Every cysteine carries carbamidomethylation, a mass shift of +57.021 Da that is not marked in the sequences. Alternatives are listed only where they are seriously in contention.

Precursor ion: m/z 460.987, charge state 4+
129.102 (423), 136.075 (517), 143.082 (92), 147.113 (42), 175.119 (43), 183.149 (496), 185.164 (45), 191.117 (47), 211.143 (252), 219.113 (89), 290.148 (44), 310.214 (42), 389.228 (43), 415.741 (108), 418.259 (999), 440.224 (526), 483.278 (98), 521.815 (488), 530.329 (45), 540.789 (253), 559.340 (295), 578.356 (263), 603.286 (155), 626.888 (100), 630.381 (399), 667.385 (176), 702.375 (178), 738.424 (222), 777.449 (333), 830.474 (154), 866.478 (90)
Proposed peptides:
* GRPEYSADVQAHLLER, probability 99%
PTMs: none
Chemical formula: C79H125N25O26
Observed mass: 1839.919 Da
Order taken from the database: G1-E4, S6-A7, L13-E15
Identified fragments: [(175.119, "y1"), (530.329, "y4"), (667.385, "y5"), (738.424, "y6"), (866.478, "y7"), (483.278, "y8++"), (540.789, "y9++"), (440.224, "b4"), (603.286, "b5"), (136.075, "Imm-Y")]
Probable second peptide in the scan: AAFAAIVEK, 2+, precursor 460.27. Ions: b2 143.082, y1 147.113, b3 290.148, y5 559.340, y6 630.381, y7 777.449

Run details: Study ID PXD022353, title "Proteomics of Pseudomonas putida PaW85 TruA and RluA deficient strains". The sample derives from Pseudomonas putida KT2440. Sample conditions: strain: PaW85 (KT2440 isogenic); material: whole cells; genotype: truA deletion; medium: M9 glucose + casamino acids; time: mid-log phase. The proteins were cleaved with trypsin. Instrument: LTQ Orbitrap XL.